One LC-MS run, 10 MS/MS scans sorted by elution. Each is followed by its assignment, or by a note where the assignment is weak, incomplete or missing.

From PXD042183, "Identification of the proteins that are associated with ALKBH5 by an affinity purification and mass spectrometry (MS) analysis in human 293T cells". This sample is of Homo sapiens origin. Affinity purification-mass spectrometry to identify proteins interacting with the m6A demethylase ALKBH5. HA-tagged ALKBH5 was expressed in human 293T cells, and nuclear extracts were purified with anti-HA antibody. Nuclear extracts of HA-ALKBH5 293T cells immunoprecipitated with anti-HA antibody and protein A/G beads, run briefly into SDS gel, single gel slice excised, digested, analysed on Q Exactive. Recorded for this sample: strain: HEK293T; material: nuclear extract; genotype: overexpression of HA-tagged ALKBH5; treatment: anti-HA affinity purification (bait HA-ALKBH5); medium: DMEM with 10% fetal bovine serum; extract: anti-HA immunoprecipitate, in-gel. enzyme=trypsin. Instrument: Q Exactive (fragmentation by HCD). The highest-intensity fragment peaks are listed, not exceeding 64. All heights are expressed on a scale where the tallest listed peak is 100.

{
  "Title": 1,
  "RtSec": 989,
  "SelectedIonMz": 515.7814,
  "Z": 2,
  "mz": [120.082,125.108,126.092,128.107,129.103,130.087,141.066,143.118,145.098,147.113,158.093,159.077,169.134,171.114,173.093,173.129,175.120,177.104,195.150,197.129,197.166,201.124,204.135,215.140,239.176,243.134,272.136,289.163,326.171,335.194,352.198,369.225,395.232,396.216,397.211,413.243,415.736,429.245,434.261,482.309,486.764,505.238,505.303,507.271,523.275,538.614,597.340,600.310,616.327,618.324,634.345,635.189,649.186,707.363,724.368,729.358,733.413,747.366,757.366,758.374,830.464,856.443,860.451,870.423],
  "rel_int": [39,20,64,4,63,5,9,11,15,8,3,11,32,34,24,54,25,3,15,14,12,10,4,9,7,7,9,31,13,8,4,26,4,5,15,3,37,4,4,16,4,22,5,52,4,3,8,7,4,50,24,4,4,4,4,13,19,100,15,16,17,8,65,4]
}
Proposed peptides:
  [+42.0106]-KLELSENR (prob. 0.90)
Formula: C43H75N13O16; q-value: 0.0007; Neutral mass: 1029.548 Da
Assigned peaks: [(747.366, "y6"), (860.451, "y7"), (507.271, "parent-NH3²⁺"), (618.324, "y5"), (171.114, "b1"), (289.163, "y2"), (175.120, "y1"), (505.238, "y4"), (729.358, "y6-H2O"), (143.118, "a1"), (272.136, "y2-NH3"), (856.443, "b7"), (600.310, "y5-H2O"), (396.216, "b3-NH3"), (395.232, "b3-H2O"), (158.093, "y1-NH3"), (413.243, "b3")]

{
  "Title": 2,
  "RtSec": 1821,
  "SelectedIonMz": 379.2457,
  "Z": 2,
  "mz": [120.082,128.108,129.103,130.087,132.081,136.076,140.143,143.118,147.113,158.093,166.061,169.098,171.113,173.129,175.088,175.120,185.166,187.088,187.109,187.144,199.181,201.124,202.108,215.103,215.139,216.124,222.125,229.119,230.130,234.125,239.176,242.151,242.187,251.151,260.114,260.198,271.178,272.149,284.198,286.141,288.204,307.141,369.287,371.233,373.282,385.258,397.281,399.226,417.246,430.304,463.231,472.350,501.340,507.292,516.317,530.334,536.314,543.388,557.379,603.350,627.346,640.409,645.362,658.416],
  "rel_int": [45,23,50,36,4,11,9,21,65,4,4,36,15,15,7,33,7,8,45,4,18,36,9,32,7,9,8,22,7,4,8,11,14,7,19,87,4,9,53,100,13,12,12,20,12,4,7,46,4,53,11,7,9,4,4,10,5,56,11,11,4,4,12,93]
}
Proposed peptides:
  DVLAVIK (prob. 0.80)
Neutral mass: 756.477 Da
Assigned peaks: [(260.198, "y2"), (147.113, "y1"), (543.388, "y5"), (284.198, "int(VLA)"), (430.304, "y4"), (129.103, "y1-H2O"), (399.226, "b4"), (187.109, "a2"), (130.087, "y1-NH3"), (215.103, "b2"), (371.233, "a4"), (242.187, "y2-H2O"), (397.281, "int(LAVI)")]

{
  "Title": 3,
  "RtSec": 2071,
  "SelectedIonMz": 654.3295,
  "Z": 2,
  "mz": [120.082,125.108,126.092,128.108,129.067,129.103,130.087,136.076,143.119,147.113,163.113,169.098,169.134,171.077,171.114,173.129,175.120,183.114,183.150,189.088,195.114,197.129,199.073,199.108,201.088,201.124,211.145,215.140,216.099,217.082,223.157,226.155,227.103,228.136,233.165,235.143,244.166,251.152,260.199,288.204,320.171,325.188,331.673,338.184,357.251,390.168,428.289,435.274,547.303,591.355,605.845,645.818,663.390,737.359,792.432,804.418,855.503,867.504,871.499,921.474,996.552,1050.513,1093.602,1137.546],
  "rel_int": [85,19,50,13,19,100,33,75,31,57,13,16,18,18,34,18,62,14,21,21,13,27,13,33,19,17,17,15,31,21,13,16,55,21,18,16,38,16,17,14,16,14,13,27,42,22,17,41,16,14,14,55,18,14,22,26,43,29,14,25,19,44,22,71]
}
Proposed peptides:
  [+42.0106]-KSEEEIDFLR (prob. 0.90)
Formula: C57H90N14O21; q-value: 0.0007; Neutral mass: 1306.644 Da
Assigned peaks: [(120.082, "imm. F"), (1137.546, "y9"), (175.120, "y1"), (645.818, "parent-NH3²⁺"), (1050.513, "y8"), (435.274, "y3"), (171.114, "b1"), (143.119, "a1"), (921.474, "y7"), (792.432, "y6"), (663.390, "y5"), (288.204, "y2")]

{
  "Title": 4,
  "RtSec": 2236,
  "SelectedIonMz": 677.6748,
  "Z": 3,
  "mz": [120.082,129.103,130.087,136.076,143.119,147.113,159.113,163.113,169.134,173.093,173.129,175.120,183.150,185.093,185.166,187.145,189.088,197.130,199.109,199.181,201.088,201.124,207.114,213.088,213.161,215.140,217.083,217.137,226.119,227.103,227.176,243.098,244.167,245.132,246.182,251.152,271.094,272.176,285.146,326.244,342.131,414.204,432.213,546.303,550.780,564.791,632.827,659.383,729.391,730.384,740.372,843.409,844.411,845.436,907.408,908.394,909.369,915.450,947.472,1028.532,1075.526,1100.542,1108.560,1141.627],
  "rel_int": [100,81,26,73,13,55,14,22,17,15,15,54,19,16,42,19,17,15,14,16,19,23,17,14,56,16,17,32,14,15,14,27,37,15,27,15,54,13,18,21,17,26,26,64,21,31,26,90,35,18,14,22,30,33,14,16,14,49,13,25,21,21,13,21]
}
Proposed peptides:
  [+26.0157]-EDAPIGPHLQSMPSEQIR (prob. 0.40)
Neutral mass: 2030.003 Da
Assigned peaks: [(175.120, "y1"), (271.094, "b2"), (729.391, "y6"), (845.436, "y15²⁺"), (243.098, "a2"), (843.409, "b8"), (1075.526, "y9"), (342.131, "b3"), (740.372, "y13²⁺"), (947.472, "y8")]

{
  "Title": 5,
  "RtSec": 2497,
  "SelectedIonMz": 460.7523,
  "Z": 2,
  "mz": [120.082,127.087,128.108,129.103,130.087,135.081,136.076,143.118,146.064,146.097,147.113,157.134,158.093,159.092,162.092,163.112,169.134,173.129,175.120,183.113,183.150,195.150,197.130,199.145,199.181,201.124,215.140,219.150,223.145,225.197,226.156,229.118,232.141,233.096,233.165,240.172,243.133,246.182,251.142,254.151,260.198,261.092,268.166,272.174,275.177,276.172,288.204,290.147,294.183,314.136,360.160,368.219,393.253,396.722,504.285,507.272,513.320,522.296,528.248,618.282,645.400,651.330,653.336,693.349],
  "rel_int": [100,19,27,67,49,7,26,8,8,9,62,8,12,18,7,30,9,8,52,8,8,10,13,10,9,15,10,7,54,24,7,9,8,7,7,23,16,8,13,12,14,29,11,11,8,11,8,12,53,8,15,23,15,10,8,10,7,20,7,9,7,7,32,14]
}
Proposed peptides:
  [+26.0157]-QLMEVFK (prob. 0.85)
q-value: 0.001; Neutral mass: 919.490 Da
Assigned peaks: [(120.082, "imm. F"), (129.103, "y1-H2O"), (147.113, "y1"), (294.183, "y2"), (130.087, "y1-NH3"), (653.336, "y5"), (240.172, "a2"), (522.296, "y4"), (127.087, "a1"), (393.253, "y3"), (360.160, "int(MEV)"), (251.142, "b2-NH3"), (268.166, "b2"), (276.172, "y2-H2O"), (504.285, "y4-H2O"), (528.248, "b4")]

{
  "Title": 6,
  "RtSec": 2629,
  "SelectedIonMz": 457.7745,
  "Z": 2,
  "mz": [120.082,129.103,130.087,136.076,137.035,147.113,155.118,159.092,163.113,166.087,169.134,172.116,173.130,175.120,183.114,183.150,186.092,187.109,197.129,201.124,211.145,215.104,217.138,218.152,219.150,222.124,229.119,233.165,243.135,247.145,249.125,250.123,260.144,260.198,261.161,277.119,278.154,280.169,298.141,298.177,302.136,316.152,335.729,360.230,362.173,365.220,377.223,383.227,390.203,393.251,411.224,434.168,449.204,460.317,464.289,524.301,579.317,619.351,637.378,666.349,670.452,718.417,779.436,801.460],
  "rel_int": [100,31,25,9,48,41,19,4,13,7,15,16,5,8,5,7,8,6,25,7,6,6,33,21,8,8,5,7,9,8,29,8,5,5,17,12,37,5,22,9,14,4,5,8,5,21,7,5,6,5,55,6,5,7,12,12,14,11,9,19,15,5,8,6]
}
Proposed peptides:
  [+26.0157]-IGVDLIMK (prob. 0.85)
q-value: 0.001; Neutral mass: 913.534 Da
Assigned peaks: [(411.224, "b4"), (147.113, "y1"), (278.154, "y2"), (129.103, "y1-H2O"), (197.129, "b2"), (130.087, "y1-NH3"), (169.134, "a2"), (619.351, "y5"), (383.227, "a4"), (718.417, "y6"), (260.144, "y2-H2O")]

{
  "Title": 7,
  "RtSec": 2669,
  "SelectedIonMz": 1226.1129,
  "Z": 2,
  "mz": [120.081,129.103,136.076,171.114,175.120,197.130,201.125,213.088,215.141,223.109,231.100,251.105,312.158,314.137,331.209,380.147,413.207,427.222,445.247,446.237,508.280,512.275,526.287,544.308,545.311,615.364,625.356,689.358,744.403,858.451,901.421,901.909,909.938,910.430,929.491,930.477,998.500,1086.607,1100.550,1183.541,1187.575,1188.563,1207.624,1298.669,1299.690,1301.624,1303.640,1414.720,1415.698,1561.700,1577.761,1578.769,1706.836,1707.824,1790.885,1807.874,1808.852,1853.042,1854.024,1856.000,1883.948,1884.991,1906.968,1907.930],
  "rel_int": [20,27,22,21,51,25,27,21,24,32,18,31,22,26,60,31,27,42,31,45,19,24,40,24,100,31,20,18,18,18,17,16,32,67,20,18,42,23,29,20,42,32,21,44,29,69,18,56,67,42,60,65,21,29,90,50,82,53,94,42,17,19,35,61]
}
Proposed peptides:
  LTETVVTEYLN[+0.9840]SGNANEAVNGVR (prob. 0.20)
  LTETVVTEYLNSGNANEAVNGVR isolated at M+1 (prob. 0.15)
The extra dalton could be deamidation or an isotope peak.
Neutral mass: 2450.211 Da
Assigned peaks (top candidate): [(1808.852, "y17"), (1415.698, "y14"), (1578.769, "y15"), (1907.930, "y18"), (331.209, "y3"), (175.120, "y1"), (427.222, "b4-H2O"), (1187.575, "y12"), (526.287, "b5-H2O"), (445.247, "y4"), (615.364, "y6"), (1707.824, "b16"), (1100.550, "y11"), (197.130, "b2-H2O"), (544.308, "b5"), (215.141, "b2"), (136.076, "imm. Y"), (929.491, "y9"), (625.356, "b6-H2O"), (744.403, "y7"), (858.451, "y8")]

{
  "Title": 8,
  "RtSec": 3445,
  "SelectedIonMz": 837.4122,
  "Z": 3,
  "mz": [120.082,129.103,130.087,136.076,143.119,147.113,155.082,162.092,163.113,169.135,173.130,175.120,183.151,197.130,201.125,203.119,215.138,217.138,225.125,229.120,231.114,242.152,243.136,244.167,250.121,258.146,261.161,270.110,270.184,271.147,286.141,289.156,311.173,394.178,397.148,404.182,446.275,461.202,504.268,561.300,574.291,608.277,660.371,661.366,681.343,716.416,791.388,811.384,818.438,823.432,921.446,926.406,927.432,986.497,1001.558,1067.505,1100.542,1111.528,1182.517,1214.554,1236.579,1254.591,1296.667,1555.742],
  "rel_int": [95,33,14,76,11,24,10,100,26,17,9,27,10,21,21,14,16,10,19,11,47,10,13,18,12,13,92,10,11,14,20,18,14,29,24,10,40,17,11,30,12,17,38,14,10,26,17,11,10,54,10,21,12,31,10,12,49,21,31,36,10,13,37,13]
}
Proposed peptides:
  [+42.0106]-FVDGLMIHSGDPVNYYVDTAVR (prob. 0.80)
Neutral mass: 2509.215 Da
Assigned peaks: [(162.092, "a1"), (120.082, "imm. F"), (261.161, "a2"), (136.076, "imm. Y"), (823.432, "y7"), (1100.542, "y9"), (446.275, "y4"), (660.371, "y6"), (1296.667, "y11"), (1214.554, "b11"), (986.497, "y8"), (561.300, "y5"), (175.120, "y1"), (397.148, "int(HSGD)"), (1111.528, "y20²⁺"), (197.130, "int(PV)"), (286.141, "int(DGL)"), (289.156, "b2"), (461.202, "b4"), (169.135, "int(PV-CO)"), (271.147, "b2-H2O"), (311.173, "int(PVN)"), (1555.742, "y14"), (574.291, "b5"), (404.182, "b3"), (270.110, "int(GDP)")]

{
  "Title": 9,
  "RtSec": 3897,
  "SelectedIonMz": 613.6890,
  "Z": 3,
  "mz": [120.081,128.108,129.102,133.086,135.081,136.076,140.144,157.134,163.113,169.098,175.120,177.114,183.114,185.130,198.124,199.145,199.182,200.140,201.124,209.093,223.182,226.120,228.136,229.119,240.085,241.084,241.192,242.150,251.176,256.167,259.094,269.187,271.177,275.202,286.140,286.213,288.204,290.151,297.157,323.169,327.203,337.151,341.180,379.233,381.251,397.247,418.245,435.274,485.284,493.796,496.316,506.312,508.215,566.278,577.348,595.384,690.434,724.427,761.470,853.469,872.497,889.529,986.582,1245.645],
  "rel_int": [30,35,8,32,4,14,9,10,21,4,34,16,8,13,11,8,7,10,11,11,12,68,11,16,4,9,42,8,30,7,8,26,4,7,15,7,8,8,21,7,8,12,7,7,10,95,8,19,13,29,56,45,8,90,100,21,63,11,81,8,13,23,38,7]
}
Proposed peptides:
  [+42.0106]-LLQVVEEPQALAAFLR (prob. 0.85)
Formula: C85H139N21O24; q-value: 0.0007; Neutral mass: 1838.045 Da
Assigned peaks: [(577.348, "y5"), (397.247, "b3"), (761.470, "y7"), (226.120, "int(PQ)"), (690.434, "y6"), (496.316, "b4"), (506.312, "y4"), (241.192, "a2"), (986.582, "y9"), (128.108, "a1"), (175.120, "y1"), (251.176, "b2-H2O"), (120.081, "imm. F"), (493.796, "y9²⁺"), (269.187, "b2"), (889.529, "y8"), (297.157, "int(PQA)"), (595.384, "b5"), (435.274, "y3"), (229.119, "int(VE)"), (485.284, "y9-NH3²⁺"), (872.497, "y8-NH3"), (185.130, "int(AL)"), (724.427, "b6"), (228.136, "int(QV)"), (201.124, "int(VE-CO)"), (198.124, "int(PQ-CO)"), (157.134, "int(AL-CO)"), (200.140, "int(QV-CO)"), (241.084, "int(EE-H2O)"), (418.245, "y3-NH3"), (288.204, "y2"), (259.094, "int(EE)"), (327.203, "int(QVV)"), (290.151, "int(AAF)"), (853.469, "b7"), (199.145, "int(VV)"), (242.150, "int(LQ)"), (379.233, "b3-H2O"), (256.167, "int(ALA)"), (271.177, "y2-NH3")]

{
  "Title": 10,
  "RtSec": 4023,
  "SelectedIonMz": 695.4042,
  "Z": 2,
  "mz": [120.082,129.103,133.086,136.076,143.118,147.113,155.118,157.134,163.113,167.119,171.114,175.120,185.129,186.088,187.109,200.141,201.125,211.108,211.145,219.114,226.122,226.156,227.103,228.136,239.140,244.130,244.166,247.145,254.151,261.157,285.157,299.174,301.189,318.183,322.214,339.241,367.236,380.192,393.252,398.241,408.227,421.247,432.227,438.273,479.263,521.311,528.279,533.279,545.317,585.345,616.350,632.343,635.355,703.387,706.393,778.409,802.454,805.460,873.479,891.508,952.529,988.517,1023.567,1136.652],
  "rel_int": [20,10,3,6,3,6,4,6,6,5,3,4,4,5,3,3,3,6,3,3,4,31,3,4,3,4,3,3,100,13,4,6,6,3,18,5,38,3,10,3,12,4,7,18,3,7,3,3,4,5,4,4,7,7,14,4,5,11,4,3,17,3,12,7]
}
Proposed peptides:
  [+26.0157]-LNLAFVANLFNK (prob. 0.90)
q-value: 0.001; Neutral mass: 1388.794 Da
Assigned peaks: [(254.151, "b2"), (367.236, "b3"), (226.156, "a2"), (120.082, "imm. F"), (438.273, "b4"), (952.529, "y8"), (706.393, "y6"), (261.157, "y2"), (408.227, "y3"), (1023.567, "y9"), (805.460, "y7"), (129.103, "y1-H2O"), (432.227, "int(FVAN)"), (635.355, "y5"), (1136.652, "y10"), (521.311, "y4"), (157.134, "int(LA-CO)"), (299.174, "int(NLA)"), (147.113, "y1"), (339.241, "a3"), (585.345, "b5"), (186.088, "int(AN)"), (228.136, "int(NL)"), (185.129, "int(LA)"), (285.157, "int(VAN)"), (421.247, "b4-NH3"), (244.130, "y2-NH3"), (318.183, "int(AFV)"), (200.141, "int(NL-CO)"), (247.145, "int(FV)"), (398.241, "int(VANL)"), (171.114, "int(VA)"), (219.114, "int(AF)"), (143.118, "int(VA-CO)")]